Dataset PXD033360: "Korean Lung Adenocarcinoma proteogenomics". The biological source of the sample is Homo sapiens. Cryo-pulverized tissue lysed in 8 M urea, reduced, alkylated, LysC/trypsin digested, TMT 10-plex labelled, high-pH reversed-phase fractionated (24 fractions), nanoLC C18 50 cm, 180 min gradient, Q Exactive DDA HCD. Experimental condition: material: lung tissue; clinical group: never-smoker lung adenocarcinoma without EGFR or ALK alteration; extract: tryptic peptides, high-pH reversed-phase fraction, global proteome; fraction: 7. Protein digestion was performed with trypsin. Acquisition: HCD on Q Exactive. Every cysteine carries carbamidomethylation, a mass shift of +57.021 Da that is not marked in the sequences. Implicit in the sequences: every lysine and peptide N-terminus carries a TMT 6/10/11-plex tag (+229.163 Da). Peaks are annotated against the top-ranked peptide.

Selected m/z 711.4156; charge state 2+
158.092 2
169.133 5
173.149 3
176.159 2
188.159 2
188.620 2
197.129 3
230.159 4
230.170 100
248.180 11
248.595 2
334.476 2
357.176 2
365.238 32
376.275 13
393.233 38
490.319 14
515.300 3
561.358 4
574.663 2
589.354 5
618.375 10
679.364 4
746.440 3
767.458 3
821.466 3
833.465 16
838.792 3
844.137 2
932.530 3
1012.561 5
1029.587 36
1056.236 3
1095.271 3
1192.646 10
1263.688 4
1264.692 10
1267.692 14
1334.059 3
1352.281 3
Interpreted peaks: int PV-CO (169.133), int PV (197.129), intact tag (230.170), a1 (365.238), y1 (376.275), b1 (393.233), y2 (490.319), y7(2+) (515.300), a3 (561.358), b3 (589.354), y3 (618.375), y4 (746.440), y5 (833.465), y6 (932.530), y7-NH3 (1012.561), y7 (1029.587)
ID: YPVSQQNK
Confidence: 90%
Modified residues: only the fixed ones | Mass error: +6.1 ppm | Bonds covered: 7 of 7 | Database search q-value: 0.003 | Protein: Tyrosine-protein kinase BTK (BTK, Q06187) | Organism: Homo sapiens | Measured neutral mass: 1420.817 Da | Order taken from the database: none